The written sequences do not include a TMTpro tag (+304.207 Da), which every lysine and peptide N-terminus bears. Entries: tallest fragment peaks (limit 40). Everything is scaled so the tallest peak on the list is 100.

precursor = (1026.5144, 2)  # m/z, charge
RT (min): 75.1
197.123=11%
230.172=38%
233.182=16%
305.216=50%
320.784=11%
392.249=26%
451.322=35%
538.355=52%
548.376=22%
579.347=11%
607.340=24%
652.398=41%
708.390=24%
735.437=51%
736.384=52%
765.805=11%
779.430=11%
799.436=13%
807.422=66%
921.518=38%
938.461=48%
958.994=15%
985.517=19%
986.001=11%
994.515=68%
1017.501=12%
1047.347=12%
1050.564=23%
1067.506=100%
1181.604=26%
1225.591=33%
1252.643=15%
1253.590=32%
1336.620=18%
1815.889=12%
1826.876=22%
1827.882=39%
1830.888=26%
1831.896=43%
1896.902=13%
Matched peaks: y1 = 451.322 | y2 = 538.355 | y3 = 652.398 | y4 = 799.436 | y5 = 985.517 | b1 = 392.249 | b3 = 607.340 | b4 = 736.384 | b5 = 807.422 | b6 = 938.461 | b7 = 1067.506 | b8 = 1253.590 | y4-64 = 735.437 | y5-64 = 921.518 | y6-64 = 1050.564 | y7-64 = 1181.604 | y8-64 = 1252.643 | b9-64 = 1336.620 | a3 = 579.347 | a4 = 708.390 | a5 = 779.430 | a8 = 1225.591 | precursor-64^2 = 994.515 | precursor-18^2 = 1017.501 | intact tag = 305.216
Possible peptides:
* STNEAMEWM(ox)NSK, 0.99
Theoretical neutral mass: 2050.9949 Da | Precursor mass error: +9.4 ppm | Matched intensity: 75% | Bond coverage: 10 of 11 | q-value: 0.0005 | From protein: Heat shock 70 kDa protein 4 (Hspa4, Q61316) | Residues: 738-749 | Precursor neutral mass: 2051.014 Da | Order not shown by the fragments: T2-N3

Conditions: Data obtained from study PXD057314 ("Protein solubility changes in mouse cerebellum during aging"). Organism: Mus musculus. The study examines how protein solubility in mouse cerebellum changes with age, profiling soluble and insoluble (insolubilome) tissue fractions. Samples were pooled in one 18-plex TMT set, and each run is one basic pH reverse phase fraction of that pooled mix. Sample conditions: run type: fraction series; material: cerebellum; fraction: 64. Digestion of the proteins employed trypsin. Acquisition details: instrument Orbitrap Exploris 480, fragmentation HCD.